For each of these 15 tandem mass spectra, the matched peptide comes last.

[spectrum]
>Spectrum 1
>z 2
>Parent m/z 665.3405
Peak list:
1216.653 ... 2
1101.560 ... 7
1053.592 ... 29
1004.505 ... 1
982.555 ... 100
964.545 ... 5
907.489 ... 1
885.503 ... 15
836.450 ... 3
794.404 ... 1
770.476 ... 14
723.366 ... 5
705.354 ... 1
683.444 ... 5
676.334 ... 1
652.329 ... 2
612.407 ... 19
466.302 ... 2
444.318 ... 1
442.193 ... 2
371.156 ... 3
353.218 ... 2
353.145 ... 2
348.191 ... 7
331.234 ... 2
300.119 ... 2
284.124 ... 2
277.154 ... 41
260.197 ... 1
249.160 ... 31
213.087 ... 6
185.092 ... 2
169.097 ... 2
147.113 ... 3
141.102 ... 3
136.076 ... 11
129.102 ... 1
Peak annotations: 147.113 = y1, 676.334 = y6, 1004.505 = y10, 1101.560 = y11, 129.102 = y1-H2O
Candidate sequences:
#1 DLPGGLTPM[Oxidation]LGDK, 90%

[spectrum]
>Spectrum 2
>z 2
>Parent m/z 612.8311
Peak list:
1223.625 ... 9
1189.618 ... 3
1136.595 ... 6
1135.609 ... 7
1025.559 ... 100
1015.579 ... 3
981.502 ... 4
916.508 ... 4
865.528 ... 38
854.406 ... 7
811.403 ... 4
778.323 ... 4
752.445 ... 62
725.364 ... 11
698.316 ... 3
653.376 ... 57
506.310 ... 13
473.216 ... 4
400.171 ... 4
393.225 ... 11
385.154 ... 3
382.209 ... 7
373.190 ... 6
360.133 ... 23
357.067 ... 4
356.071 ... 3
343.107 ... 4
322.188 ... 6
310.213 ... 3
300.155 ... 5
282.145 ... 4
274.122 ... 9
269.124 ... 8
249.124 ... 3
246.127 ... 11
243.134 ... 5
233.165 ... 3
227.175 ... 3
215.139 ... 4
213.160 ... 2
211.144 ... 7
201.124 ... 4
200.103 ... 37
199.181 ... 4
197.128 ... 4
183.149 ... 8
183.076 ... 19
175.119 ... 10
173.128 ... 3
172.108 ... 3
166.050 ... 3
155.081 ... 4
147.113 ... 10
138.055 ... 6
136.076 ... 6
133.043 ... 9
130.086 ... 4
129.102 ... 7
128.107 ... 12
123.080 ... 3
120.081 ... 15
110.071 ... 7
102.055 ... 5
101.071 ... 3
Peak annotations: 175.119 = y1, 322.188 = y2, 393.225 = y3, 506.310 = y4, 653.376 = y5, 752.445 = y6, 865.528 = y7, 1025.559 = y8, 200.103 = b2, 360.133 = b3, 473.216 = b4, 1136.595 = y9-NH3, 183.076 = b2-NH3, 343.107 = b3-NH3, 172.108 = a2, 213.160 = internal LV, 246.127 = internal C[Carbamidomethyl]L-CO, 274.122 = internal C[Carbamidomethyl]L, 373.190 = internal C[Carbamidomethyl]LV, 101.071 = Q immonium, 120.081 = F immonium, 133.043 = C(cam) immonium
Candidate sequences:
#1 AQC[Carbamidomethyl]LVFLAFR, 99%

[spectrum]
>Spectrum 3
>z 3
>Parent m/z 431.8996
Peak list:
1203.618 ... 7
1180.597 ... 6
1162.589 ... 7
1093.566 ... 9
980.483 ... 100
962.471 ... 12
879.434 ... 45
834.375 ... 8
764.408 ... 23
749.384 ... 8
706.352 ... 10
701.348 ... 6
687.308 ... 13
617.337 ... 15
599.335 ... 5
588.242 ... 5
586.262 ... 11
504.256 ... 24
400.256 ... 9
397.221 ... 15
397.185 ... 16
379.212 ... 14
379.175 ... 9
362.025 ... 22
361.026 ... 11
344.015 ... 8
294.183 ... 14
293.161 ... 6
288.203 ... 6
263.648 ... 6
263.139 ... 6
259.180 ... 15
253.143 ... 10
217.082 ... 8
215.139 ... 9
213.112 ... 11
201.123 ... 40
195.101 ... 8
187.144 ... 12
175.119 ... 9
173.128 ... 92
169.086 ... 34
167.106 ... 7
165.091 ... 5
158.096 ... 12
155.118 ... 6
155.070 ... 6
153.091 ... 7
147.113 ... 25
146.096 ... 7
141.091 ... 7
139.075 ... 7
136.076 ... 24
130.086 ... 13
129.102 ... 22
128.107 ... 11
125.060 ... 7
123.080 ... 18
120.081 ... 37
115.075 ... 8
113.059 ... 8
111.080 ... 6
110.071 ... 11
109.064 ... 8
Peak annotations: 147.113 = y1, 294.183 = y2, 617.337 = y5, 764.408 = y6, 879.434 = y7, 980.483 = y8, 1093.566 = y9, 1180.597 = y10, 201.123 = b2, 129.102 = y1-H2O, 130.086 = y1-NH3, 599.335 = y5-H2O, 962.471 = y8-H2O, 1162.589 = y10-H2O, 173.128 = a2, 187.144 = internal LT-CO, 215.139 = internal LT, 217.082 = internal TD, 110.071 = H immonium, 120.081 = F immonium
Candidate sequences:
#1 LSLTDFSHVFK, 99%

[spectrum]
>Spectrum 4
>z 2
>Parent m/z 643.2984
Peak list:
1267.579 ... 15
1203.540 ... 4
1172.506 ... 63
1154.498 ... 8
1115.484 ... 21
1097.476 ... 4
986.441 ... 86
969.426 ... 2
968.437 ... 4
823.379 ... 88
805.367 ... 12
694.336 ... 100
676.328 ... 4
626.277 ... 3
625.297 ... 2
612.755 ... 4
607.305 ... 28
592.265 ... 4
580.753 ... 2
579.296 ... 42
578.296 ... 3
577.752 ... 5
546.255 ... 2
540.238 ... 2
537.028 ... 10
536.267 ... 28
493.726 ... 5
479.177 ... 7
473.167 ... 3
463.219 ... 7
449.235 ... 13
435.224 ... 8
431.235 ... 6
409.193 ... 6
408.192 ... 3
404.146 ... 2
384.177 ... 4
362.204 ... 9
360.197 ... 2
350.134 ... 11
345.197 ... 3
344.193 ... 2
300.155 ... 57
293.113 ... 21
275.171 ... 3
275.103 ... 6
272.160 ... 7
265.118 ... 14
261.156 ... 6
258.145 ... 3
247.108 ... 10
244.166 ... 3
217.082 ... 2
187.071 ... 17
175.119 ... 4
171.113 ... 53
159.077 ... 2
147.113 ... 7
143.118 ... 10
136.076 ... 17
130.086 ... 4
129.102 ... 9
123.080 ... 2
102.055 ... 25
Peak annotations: 147.113 = y1, 275.171 = y2, 362.204 = y3, 449.235 = y4, 536.267 = y5, 607.305 = y6, 694.336 = y7, 823.379 = y8, 986.441 = y9, 493.726 = y9++, 1115.484 = y10, 1172.506 = y11, 171.113 = b2, 300.155 = b3, 463.219 = b4, 592.265 = b5, 129.102 = y1-H2O, 130.086 = y1-NH3, 258.145 = y2-NH3, 344.193 = y3-H2O, 676.328 = y7-H2O, 805.367 = y8-H2O, 968.437 = y9-H2O, 1097.476 = y10-H2O, 1154.498 = y11-H2O, 577.752 = y11-H2O++, 143.118 = a2, 272.160 = a3, 435.224 = a4, 159.077 = internal SA, 187.071 = internal GE, 217.082 = internal ES, 265.118 = internal EY-CO, 275.103 = internal EY-H2O, 293.113 = internal EY, 350.134 = internal GEY, 479.177 = internal GEYE, 102.055 = E immonium, 136.076 = Y immonium
Candidate sequences:
#1 LGEYESASSSQK, 99%

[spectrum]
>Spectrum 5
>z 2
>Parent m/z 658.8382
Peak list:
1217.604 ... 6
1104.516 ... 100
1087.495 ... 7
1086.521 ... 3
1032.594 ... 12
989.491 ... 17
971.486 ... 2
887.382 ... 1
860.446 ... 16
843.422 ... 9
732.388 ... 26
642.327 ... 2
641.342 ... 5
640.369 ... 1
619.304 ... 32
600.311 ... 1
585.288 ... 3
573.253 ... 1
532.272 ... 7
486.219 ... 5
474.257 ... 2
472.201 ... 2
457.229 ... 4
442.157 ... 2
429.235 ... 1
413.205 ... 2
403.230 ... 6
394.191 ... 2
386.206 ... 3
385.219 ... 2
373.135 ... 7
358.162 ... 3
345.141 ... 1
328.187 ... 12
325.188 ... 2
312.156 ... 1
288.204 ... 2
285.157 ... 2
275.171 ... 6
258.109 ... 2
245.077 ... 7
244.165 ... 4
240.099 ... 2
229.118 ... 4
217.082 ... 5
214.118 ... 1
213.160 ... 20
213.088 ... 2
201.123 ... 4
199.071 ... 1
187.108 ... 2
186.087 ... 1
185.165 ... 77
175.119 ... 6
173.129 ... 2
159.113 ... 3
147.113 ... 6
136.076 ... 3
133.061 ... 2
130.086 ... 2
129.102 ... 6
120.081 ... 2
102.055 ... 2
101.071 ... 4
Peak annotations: 147.113 = y1, 275.171 = y3, 403.230 = y4, 532.272 = y5, 619.304 = y6, 732.388 = y7, 860.446 = y8, 989.491 = y9, 1104.516 = y10, 1217.604 = y11, 213.160 = b2, 328.187 = b3, 457.229 = b4, 585.288 = b5, 129.102 = y1-H2O, 130.086 = y1-NH3, 201.123 = y2-NH3, 385.219 = y4-H2O, 386.206 = y4-NH3, 843.422 = y8-NH3, 971.486 = y9-H2O, 1087.495 = y10-NH3, 185.165 = a2, 429.235 = a4, 186.087 = internal QG, 199.071 = internal SE-H2O, 217.082 = internal SE, 229.118 = internal ID, 240.099 = internal EQ-H2O, 245.077 = internal DE, 258.109 = internal EQ, 345.141 = internal SEQ, 358.162 = internal IDE, 373.135 = internal DEQ, 486.219 = internal IDEQ, 101.071 = Q immonium, 102.055 = E immonium
Candidate sequences:
#1 VIDEQLSEQGAK, 99%

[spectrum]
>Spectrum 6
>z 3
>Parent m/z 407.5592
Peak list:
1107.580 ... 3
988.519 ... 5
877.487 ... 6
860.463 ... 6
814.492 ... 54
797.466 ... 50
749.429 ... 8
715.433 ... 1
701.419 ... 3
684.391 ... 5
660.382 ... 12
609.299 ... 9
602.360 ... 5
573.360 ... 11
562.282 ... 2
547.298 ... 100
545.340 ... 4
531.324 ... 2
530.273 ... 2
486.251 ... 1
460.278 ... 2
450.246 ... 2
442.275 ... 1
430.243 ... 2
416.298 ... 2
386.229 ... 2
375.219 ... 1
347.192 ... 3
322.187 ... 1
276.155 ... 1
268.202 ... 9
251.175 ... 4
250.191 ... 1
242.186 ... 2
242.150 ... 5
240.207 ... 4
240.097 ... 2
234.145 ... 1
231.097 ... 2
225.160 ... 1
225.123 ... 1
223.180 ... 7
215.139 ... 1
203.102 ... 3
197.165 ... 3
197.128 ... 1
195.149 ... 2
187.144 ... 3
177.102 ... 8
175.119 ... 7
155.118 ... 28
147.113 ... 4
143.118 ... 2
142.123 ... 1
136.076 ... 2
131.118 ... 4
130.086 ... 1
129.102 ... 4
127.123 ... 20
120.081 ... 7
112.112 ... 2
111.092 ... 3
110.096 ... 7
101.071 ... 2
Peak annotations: 175.119 = y1, 416.298 = y3, 531.324 = y4, 602.360 = y5, 749.429 = y6, 375.219 = y6++, 877.487 = y7, 1107.580 = y9, 215.139 = b2, 860.463 = y7-NH3, 430.243 = y7-H2O++, 988.519 = y8-H2O, 197.128 = b2-H2O, 187.144 = a2, 101.071 = Q immonium, 120.081 = F immonium
Candidate sequences:
#1 ITEQFADLKR, 90%

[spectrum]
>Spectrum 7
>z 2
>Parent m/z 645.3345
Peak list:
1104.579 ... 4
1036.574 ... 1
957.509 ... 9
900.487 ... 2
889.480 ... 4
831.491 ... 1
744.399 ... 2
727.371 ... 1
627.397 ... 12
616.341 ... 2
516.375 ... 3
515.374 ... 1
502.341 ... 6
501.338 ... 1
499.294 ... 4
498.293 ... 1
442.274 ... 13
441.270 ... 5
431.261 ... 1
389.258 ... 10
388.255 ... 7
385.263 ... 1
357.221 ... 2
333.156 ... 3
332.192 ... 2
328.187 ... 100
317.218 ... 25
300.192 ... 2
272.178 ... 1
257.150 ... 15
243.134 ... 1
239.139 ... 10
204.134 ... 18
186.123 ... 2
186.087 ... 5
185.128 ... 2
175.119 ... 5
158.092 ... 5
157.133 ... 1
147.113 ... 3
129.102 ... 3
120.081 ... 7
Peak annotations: 147.113 = y1, 204.134 = y2, 332.192 = y3, 431.261 = y4, 616.341 = y6, 744.399 = y7, 900.487 = y9, 957.509 = y10, 1104.579 = y11, 186.087 = b2, 333.156 = b3, 129.102 = y1-H2O, 186.123 = y2-H2O, 727.371 = y7-NH3, 158.092 = a2, 120.081 = F immonium
Candidate sequences:
#1 NAFGGVQNAVQGK, 99%

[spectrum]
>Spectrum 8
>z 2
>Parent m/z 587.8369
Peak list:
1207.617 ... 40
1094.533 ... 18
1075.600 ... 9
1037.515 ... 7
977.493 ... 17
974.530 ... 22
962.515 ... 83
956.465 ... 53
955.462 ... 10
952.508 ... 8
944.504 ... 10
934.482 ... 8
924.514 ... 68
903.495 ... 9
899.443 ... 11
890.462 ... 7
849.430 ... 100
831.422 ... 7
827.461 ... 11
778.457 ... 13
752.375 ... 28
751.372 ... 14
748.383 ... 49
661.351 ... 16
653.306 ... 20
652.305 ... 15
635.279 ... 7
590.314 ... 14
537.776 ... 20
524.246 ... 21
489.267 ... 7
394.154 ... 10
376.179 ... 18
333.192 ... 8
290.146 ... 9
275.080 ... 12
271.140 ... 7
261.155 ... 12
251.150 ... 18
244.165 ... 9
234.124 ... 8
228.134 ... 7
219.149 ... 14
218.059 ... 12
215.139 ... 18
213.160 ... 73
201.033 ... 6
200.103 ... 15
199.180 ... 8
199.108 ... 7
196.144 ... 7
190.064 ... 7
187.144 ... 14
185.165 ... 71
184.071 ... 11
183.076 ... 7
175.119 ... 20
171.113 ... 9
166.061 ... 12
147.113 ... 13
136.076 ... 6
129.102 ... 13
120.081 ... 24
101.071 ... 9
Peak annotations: 147.113 = y1, 261.155 = y3, 376.179 = y4, 489.267 = y5, 590.314 = y6, 661.351 = y7, 748.383 = y8, 849.430 = y9, 962.515 = y10, 1075.600 = y11, 213.160 = b2, 129.102 = y1-H2O, 831.422 = y9-H2O, 944.504 = y10-H2O, 185.165 = a2
Candidate sequences:
#1 VLITSATLDGGK, 99%

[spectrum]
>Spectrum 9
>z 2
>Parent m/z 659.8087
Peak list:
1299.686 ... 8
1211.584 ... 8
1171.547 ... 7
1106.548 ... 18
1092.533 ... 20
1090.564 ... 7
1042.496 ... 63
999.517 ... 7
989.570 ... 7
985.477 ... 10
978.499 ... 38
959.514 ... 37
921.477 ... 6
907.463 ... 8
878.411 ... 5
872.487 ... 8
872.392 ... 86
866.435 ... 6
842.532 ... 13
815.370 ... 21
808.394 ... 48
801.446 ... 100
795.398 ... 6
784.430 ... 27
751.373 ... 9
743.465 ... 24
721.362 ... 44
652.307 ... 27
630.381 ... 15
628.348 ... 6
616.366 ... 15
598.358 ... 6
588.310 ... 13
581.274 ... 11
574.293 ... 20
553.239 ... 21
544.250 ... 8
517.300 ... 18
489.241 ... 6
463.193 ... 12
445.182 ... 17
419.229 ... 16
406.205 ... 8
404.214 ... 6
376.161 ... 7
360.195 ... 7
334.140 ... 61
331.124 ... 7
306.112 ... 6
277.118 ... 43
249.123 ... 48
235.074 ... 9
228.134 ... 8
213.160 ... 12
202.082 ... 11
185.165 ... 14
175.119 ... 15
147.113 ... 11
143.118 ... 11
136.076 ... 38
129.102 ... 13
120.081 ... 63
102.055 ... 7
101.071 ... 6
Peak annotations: 175.119 = y1, 406.205 = y4, 553.239 = y5, 652.307 = y6, 815.370 = y7, 872.392 = y8, 985.477 = y9, 1042.496 = y10, 1171.547 = y11, 277.118 = b2, 334.140 = b3, 489.241 = y5-CH4SO, 588.310 = y6-CH4SO, 751.373 = y7-CH4SO, 808.394 = y8-CH4SO, 921.477 = y9-CH4SO, 978.499 = y10-CH4SO, 249.123 = a2, 228.134 = internal GLG, 235.074 = internal M[Oxidation]S, 102.055 = E immonium, 120.081 = F immonium, 136.076 = Y immonium
Candidate sequences:
#1 FEGLGYVM[Oxidation]SGSR, 99%

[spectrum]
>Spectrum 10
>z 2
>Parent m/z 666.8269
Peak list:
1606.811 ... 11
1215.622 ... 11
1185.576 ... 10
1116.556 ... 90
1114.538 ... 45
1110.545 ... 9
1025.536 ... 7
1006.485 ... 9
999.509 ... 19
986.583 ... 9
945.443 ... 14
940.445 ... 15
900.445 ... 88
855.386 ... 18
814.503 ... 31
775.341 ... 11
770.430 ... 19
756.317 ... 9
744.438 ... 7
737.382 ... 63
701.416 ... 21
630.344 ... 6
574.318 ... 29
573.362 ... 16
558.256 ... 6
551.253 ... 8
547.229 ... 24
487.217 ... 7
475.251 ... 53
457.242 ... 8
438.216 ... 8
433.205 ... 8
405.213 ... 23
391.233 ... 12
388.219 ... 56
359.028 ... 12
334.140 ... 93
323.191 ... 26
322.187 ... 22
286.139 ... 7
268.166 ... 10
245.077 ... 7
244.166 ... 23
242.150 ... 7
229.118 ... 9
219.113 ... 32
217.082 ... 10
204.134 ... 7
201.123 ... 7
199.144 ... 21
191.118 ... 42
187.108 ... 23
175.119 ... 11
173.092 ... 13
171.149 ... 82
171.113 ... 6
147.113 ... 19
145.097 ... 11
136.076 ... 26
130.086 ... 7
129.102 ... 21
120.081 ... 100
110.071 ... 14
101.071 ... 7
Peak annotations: 147.113 = y1, 204.134 = y2, 388.219 = y4, 475.251 = y5, 574.318 = y6, 737.382 = y7, 900.445 = y8, 999.509 = y9, 1114.538 = y10, 1185.576 = y11, 219.113 = b2, 334.140 = b3, 433.205 = b4, 945.443 = b8, 129.102 = y1-H2O, 130.086 = y1-NH3, 187.108 = y2-NH3, 457.242 = y5-H2O, 191.118 = a2, 405.213 = a4, 286.139 = internal ADV, 120.081 = F immonium, 136.076 = Y immonium
Candidate sequences:
#1 FADVYYVSPSGK, 99%

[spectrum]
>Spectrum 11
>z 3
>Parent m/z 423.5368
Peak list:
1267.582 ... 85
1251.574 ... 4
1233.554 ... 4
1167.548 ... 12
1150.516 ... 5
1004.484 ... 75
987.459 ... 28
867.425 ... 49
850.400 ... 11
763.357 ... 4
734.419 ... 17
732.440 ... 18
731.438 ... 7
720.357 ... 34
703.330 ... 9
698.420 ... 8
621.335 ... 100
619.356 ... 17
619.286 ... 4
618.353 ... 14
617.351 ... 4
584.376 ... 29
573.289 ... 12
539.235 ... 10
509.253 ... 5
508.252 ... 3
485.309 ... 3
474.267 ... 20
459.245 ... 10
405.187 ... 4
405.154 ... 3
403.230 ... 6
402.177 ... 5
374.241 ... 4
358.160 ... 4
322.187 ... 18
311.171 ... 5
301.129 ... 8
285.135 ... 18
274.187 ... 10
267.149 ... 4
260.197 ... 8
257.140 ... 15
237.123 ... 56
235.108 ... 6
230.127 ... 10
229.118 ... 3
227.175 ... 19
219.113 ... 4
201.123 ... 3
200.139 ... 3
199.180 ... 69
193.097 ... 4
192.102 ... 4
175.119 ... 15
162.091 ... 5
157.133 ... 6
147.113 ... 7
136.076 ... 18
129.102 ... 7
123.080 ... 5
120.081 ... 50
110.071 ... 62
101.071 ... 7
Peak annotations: 175.119 = y1, 322.187 = y2, 459.245 = y3, 230.127 = y3++, 573.289 = y4, 720.357 = y5, 867.425 = y6, 1004.484 = y7, 1167.548 = y8, 402.177 = b3, 703.330 = y5-NH3, 850.400 = y6-NH3, 987.459 = y7-NH3, 1150.516 = y8-NH3, 539.235 = b8-NH3++, 237.123 = a2, 257.140 = internal HF-CO, 285.135 = internal HF, 301.129 = internal YH, 110.071 = H immonium, 120.081 = F immonium, 136.076 = Y immonium
Candidate sequences:
#1 TYHFFNHFR, 99%

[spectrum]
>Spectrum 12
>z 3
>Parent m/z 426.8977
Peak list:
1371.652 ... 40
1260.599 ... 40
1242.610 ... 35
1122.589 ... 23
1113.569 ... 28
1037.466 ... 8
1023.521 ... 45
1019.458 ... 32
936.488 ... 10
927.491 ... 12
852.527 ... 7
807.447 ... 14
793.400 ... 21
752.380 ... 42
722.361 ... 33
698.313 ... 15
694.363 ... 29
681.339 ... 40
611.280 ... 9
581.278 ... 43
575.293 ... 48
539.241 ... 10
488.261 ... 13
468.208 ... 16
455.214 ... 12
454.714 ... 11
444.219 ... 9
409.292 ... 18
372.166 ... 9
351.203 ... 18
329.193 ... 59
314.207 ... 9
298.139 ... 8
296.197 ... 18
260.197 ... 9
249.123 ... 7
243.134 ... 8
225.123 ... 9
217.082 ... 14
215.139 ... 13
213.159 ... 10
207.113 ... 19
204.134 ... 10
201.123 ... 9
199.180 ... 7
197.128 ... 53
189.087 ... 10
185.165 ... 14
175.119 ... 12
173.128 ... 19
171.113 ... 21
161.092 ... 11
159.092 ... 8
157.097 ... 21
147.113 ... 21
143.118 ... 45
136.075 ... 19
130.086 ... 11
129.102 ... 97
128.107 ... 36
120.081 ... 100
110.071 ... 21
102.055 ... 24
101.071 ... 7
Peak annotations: 175.119 = y1, 329.193 = y3, 444.219 = y4, 581.278 = y5, 694.363 = y6, 807.447 = y7, 936.488 = y8, 1023.521 = y9, 1122.589 = y10, 157.097 = b2, 129.102 = a2, 102.055 = E immonium, 110.071 = H immonium
Candidate sequences:
#1 GVVSEIIHDPGR, 99%

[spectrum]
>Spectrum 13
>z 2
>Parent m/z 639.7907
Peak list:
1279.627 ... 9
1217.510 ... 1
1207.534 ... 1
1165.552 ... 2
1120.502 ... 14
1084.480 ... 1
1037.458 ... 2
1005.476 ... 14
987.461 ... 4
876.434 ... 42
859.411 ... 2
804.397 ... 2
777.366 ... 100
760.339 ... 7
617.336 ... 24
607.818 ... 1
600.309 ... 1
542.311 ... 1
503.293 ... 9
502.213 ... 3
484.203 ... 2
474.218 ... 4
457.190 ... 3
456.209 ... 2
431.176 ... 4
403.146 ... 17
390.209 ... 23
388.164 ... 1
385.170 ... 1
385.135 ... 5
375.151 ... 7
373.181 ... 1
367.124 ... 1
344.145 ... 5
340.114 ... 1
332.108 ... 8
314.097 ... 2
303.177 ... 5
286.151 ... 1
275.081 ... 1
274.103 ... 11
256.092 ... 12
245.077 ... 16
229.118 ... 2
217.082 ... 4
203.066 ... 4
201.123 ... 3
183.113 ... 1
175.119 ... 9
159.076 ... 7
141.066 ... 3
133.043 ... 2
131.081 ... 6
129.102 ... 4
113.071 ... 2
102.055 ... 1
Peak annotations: 175.119 = y1, 303.177 = y2, 390.209 = y3, 503.293 = y4, 617.336 = y5, 777.366 = y6, 876.434 = y7, 1005.476 = y8, 1120.502 = y9, 1207.534 = y10, 159.076 = b2, 274.103 = b3, 403.146 = b4, 502.213 = b5, 286.151 = y2-NH3, 373.181 = y3-NH3, 600.309 = y5-NH3, 760.339 = y6-NH3, 859.411 = y7-NH3, 987.461 = y8-H2O, 141.066 = b2-H2O, 256.092 = b3-H2O, 385.135 = b4-H2O, 484.203 = b5-H2O, 131.081 = a2, 375.151 = a4, 474.218 = a5, 183.113 = internal LS-H2O, 201.123 = internal LS, 203.066 = internal SD, 217.082 = internal DE-CO, 229.118 = internal EV, 245.077 = internal DE, 275.081 = internal C[Carbamidomethyl]N, 314.097 = internal SDE-H2O, 332.108 = internal SDE, 344.145 = internal DEV, 388.164 = internal C[Carbamidomethyl]NL, 431.176 = internal SDEV, 102.055 = E immonium, 133.043 = C(cam) immonium
Candidate sequences:
#1 ASDEVC[Carbamidomethyl]NLSQR, 99%

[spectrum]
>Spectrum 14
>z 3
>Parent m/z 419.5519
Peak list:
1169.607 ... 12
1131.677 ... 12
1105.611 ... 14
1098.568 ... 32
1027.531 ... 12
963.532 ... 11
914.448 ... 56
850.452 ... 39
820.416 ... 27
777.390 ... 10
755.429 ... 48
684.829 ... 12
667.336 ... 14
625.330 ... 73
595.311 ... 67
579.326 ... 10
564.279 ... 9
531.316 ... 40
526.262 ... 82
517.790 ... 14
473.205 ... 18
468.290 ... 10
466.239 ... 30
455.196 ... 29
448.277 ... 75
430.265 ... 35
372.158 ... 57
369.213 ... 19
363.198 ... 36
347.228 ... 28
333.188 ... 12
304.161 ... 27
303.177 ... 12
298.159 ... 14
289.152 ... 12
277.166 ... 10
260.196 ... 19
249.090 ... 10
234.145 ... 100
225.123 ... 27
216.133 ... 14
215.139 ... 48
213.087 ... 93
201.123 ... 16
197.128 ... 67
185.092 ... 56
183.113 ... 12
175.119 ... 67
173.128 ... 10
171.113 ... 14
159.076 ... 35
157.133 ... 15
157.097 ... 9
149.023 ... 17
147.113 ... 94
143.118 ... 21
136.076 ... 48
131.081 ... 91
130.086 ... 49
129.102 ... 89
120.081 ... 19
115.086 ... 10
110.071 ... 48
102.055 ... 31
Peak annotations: 147.113 = y1, 777.390 = y7, 914.448 = y8, 1027.531 = y9, 1098.568 = y10, 1169.607 = y11, 159.076 = b2, 129.102 = y1-H2O, 130.086 = y1-NH3, 201.123 = y2-NH3, 850.452 = y8-CH4SO, 963.532 = y9-CH4SO, 1105.611 = y11-CH4SO, 131.081 = a2, 110.071 = H immonium
Candidate sequences:
#1 SAALHM[Oxidation]NINAAK, 99%

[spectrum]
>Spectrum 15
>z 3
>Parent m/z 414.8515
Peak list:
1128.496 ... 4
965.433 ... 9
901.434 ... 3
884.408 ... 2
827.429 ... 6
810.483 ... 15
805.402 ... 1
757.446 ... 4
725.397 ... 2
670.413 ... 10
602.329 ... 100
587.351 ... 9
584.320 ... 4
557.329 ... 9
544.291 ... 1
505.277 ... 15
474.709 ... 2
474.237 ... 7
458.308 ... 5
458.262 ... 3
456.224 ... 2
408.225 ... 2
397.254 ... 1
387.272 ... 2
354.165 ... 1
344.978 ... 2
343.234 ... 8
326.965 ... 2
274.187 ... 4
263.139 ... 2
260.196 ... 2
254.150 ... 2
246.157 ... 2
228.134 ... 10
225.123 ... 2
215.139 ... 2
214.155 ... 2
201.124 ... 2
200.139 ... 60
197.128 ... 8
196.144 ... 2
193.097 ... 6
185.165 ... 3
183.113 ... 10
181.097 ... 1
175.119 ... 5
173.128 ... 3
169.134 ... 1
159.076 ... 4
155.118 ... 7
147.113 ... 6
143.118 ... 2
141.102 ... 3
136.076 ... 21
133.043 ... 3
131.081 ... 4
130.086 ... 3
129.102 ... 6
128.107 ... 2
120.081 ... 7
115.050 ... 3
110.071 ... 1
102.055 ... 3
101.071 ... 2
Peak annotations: 147.113 = y1, 260.196 = y2, 397.254 = y3, 544.291 = y4, 805.402 = y6, 965.433 = y7, 1128.496 = y8, 115.050 = b2, 129.102 = y1-H2O, 130.086 = y1-NH3, 901.434 = y7-CH4SO, 474.709 = y7-NH3++, 110.071 = H immonium, 120.081 = F immonium, 133.043 = C(cam) immonium, 136.076 = Y immonium
Candidate sequences:
#1 GGYC[Carbamidomethyl]NFM[Oxidation]HLK, 90%

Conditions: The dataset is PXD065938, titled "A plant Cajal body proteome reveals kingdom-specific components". Sample organism: Nicotiana benthamiana. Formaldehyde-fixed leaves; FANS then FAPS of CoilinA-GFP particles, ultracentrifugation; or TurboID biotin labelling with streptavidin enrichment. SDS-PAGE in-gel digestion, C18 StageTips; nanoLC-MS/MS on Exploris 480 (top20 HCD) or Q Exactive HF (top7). The peptides result from digestion with trypsin. The software merged each recognised isotope cluster into one peak at charge 1.